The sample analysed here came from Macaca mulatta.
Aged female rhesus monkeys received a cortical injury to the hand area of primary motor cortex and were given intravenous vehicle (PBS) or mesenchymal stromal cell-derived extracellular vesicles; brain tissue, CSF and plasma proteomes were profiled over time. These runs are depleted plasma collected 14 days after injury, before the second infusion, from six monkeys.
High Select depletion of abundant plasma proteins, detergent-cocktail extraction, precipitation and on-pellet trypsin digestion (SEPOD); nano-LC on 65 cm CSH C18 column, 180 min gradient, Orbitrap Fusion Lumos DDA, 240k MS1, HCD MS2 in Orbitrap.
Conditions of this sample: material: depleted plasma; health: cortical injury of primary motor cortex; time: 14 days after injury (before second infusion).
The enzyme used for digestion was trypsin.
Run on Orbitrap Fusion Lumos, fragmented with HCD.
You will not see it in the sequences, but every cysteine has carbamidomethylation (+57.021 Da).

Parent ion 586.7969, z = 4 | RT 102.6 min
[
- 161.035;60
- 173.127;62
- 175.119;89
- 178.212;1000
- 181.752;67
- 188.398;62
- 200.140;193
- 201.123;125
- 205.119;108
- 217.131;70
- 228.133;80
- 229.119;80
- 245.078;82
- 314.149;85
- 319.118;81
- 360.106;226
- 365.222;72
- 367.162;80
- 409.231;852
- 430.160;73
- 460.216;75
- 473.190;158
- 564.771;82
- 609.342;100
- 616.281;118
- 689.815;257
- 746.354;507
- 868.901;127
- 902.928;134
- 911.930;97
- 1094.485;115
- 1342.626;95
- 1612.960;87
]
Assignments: 175.119 = y1 +R, 409.231 = y3 +PH, 205.119 = y3++, 609.342 = y5 +SL, 1094.485 = b9, 616.281 = b10++ +H, 689.815 = b11++ +F, 460.216 = b11+++, 746.354 = b12++ +L, 911.930 = b15++ +PFS, 902.928 = b15-H2O++, 173.127 = int(SL-CO), 201.123 = int(SL)
Putative peptide: FAREPQDSYHFLPFSLPHR
Estimated confidence: 90%
Chemical formula: C110H154N30O28
Explained intensity: 48%
Bonds covered: 8 of 18
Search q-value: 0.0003
Protein match: Clusterin (CLU, A0A5F7ZJ02)
Protein positions: 236-254
Cleavage: one end was not made by the enzyme
Residues whose order the peaks leave open: F1-Y9, P13-F14, P17-H18